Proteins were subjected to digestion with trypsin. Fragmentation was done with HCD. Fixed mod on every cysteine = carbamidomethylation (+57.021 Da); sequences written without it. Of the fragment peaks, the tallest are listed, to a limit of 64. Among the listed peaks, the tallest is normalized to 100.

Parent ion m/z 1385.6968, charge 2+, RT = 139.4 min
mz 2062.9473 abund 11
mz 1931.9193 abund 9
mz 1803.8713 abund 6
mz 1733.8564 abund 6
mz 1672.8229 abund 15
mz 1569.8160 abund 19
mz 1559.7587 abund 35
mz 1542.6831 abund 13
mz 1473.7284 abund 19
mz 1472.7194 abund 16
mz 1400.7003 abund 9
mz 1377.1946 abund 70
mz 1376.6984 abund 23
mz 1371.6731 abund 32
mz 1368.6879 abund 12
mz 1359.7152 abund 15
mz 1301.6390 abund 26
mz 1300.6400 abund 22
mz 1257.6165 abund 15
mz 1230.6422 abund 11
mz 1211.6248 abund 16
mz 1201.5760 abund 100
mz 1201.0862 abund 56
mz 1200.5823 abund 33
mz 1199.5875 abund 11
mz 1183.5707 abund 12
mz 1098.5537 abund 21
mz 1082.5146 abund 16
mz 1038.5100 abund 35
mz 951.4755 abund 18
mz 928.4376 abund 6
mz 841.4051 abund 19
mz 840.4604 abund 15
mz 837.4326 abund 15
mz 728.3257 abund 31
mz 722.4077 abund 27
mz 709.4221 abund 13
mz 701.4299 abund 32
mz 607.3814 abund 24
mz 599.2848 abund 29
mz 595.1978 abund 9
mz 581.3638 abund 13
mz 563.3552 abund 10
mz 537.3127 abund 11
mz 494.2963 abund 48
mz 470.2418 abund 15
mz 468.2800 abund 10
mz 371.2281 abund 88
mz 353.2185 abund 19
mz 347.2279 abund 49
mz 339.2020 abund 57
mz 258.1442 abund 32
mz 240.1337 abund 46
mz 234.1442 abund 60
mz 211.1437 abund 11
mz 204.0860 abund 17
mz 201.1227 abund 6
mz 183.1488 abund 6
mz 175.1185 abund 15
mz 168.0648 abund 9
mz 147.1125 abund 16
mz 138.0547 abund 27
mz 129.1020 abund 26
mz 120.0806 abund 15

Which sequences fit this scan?
EKIPLQMEELSTAVYSNDDLFISK
How sure: 99%

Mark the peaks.
m/z 1201.5760: y10
m/z 371.2281: b3
m/z 1377.1946: precursor-H2O²⁺ M+1
m/z 234.1442: y2
m/z 339.2020: int. PLQ
m/z 1201.0862: y21²⁺ M+1
m/z 347.2279: y3
m/z 494.2963: y4
m/z 240.1337: b2-H2O
m/z 1559.7587: y14
m/z 1038.5100: y9
m/z 1200.5823: y21²⁺
m/z 258.1442: b2
m/z 1371.6731: y12
m/z 728.3257: int. PLQMEE
m/z 599.2848: int. PLQME
m/z 722.4077: y6
m/z 129.1020: y1-H2O
m/z 1301.6390: y11 M+1
m/z 607.3814: y5
m/z 1376.6984: precursor-H2O²⁺
m/z 1300.6400: y11
m/z 1098.5537: b9
m/z 1569.8160: b14
m/z 353.2185: b3-H2O
m/z 1473.7284: y13 M+1
m/z 951.4755: y8
m/z 1082.5146: b19²⁺
m/z 1472.7194: y13
m/z 1211.6248: b10
m/z 147.1125: y1
m/z 840.4604: b7
m/z 120.0806: immonium F
m/z 837.4326: y7
m/z 470.2418: int. PLQM
m/z 581.3638: b5
m/z 709.4221: b6
m/z 1183.5707: y10-H2O
m/z 211.1437: int. IP
m/z 468.2800: b4
m/z 563.3552: b5-H2O
m/z 201.1227: int. LS
m/z 183.1488: int. IP-CO

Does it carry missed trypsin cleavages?
Missed sites: 1, after K2.

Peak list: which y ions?
y1, y2, y3, y4, y5, y6, y7, y8, y9, y10, y11, y12, y13, y14 and y21.

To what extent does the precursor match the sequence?
The m/z should be 1385.6964 in theory, so the error is +0.3 ppm.